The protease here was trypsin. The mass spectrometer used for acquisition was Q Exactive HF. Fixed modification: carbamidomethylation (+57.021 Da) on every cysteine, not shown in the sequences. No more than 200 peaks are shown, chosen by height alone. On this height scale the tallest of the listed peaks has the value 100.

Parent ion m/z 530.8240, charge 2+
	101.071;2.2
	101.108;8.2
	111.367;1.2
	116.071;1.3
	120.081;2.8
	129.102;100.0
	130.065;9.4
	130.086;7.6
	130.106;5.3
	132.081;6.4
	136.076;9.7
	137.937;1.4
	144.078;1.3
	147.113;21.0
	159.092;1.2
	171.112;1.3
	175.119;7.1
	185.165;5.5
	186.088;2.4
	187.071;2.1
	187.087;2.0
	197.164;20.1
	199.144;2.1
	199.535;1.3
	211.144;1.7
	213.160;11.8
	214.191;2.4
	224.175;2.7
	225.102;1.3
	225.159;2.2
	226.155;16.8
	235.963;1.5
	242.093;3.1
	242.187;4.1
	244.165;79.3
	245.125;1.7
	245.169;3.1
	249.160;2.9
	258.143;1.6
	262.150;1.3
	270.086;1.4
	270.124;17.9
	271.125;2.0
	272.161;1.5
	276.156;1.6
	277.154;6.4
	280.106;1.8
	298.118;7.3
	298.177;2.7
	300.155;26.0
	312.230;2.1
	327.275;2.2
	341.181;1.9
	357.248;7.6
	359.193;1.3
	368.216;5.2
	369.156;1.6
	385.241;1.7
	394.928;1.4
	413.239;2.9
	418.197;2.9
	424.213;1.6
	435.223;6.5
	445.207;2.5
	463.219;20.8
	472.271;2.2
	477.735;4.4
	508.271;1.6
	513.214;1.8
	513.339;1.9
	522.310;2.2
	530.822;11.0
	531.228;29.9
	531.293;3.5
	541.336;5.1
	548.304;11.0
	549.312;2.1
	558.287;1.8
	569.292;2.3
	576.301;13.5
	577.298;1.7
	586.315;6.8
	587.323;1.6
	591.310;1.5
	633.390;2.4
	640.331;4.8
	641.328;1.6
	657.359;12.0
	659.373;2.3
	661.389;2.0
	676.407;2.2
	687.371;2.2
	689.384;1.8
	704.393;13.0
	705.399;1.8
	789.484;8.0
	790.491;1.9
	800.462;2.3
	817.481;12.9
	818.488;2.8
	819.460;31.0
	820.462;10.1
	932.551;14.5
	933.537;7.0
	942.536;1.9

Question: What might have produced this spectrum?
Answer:
1) KIGELYLPK: 99%

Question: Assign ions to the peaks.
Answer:
| m/z | ion |
|---|---|
| 101.108 | a1 |
| 129.102 | y1-18 |
| 130.086 | y1-17 |
| 130.106 | y1-18 M+1 |
| 136.076 | imm(Y) |
| 147.113 | y1 |
| 214.191 | a2 |
| 224.175 | b2-18 |
| 225.159 | b2-17 |
| 226.155 | y2-18 |
| 242.187 | b2 |
| 244.165 | y2 |
| 245.169 | y2 M+1 |
| 300.155 | internal IGE |
| 357.248 | y3 |
| 413.239 | internal IGEL |
| 463.219 | internal GELY |
| 513.339 | a5 |
| 522.310 | parent-17^2+ |
| 530.822 | parent^2+ |
| 541.336 | b5 |
| 633.390 | y5 |
| 676.407 | a6 |
| 687.371 | b6-17 |
| 704.393 | b6 |
| 705.399 | b6 M+1 |
| 789.484 | a7 |
| 790.491 | a7 M+1 |
| 800.462 | b7-17 |
| 817.481 | b7 |
| 818.488 | b7 M+1 |
| 819.460 | y7 |
| 820.462 | y7 M+1 |
| 932.551 | y8 |